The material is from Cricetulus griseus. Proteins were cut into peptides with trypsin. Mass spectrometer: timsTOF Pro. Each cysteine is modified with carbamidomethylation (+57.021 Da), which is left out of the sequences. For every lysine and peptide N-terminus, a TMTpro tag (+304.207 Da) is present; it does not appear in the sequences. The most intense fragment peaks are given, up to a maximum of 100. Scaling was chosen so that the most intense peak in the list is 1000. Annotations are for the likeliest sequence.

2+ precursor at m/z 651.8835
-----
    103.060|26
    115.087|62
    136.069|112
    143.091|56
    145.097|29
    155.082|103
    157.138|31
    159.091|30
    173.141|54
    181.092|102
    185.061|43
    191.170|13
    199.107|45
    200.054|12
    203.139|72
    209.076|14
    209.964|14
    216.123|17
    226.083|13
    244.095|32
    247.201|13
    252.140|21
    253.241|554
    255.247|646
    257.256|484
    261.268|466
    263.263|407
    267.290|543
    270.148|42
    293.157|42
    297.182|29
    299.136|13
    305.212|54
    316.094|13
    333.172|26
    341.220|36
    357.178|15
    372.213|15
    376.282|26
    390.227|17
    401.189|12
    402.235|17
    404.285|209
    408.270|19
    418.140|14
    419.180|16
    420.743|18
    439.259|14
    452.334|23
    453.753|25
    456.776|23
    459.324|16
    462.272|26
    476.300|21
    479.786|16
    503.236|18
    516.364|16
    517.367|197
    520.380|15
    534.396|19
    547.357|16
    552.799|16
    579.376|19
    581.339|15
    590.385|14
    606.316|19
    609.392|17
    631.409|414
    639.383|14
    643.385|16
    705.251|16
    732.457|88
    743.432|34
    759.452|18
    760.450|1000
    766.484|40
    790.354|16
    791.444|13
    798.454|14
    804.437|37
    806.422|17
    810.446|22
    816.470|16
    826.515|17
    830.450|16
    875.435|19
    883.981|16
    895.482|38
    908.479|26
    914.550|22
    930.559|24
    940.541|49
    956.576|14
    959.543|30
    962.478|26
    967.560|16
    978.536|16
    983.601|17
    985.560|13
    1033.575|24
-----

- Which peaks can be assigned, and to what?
  y2 +AL: 203.139
b1 +V: 404.285
b2 +I: 517.367
b3 +N: 631.409
b4 +E: 760.450
b4-NH3: 743.432
b6-H2O: 940.541
a4: 732.457
int INE: 357.178
cleaved tag: 305.212

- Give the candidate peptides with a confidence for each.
  #1 VINEPTAAAL [0.90]